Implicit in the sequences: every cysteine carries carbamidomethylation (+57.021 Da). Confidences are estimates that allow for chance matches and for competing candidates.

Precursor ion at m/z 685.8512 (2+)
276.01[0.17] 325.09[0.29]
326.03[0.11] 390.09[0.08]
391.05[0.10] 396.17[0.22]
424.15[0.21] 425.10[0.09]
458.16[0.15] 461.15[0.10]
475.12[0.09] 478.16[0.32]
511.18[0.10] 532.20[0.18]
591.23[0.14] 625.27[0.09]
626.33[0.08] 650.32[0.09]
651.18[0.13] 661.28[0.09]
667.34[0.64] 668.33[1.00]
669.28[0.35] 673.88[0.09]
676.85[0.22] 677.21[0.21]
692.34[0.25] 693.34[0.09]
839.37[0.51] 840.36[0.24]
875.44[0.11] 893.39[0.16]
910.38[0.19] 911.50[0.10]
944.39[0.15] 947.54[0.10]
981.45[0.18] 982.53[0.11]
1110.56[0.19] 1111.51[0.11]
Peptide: FLEAAFTLSDTR
ID confidence: firm
Modified residues: none
Calculated mass: 1369.6878 Da
Precursor error: +0.0 ppm
Measured neutral mass: 1369.688 Da
Peaks accounted for:
ion	m/z
y2	276.01
b3	390.09
y3	391.05
b4	461.15
y4	478.16
b5	532.20
y5	591.23
b6-H2O	661.28
precursor-H2O++	676.85
y6	692.34
y6 iso1	693.34
y7	839.37
y7 iso1	840.36
b8-H2O	875.44
b8	893.39
y8	910.38
y8 iso1	911.50
y9	981.45
y9 iso1	982.53
y10	1110.56
y10 iso1	1111.51

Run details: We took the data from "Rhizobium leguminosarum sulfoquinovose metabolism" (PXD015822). The sample originates from Rhizobium cf. leguminosarum. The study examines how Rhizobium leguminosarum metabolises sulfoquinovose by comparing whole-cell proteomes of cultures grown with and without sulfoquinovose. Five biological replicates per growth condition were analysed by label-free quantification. Conditions of this sample: material: whole cell lysate; treatment: sulfoquinovose. Protease: trypsin. Instrument and fragmentation method: LTQ Orbitrap Elite, CID. Fragment masses are of low resolution, good to about 0.5 m/z.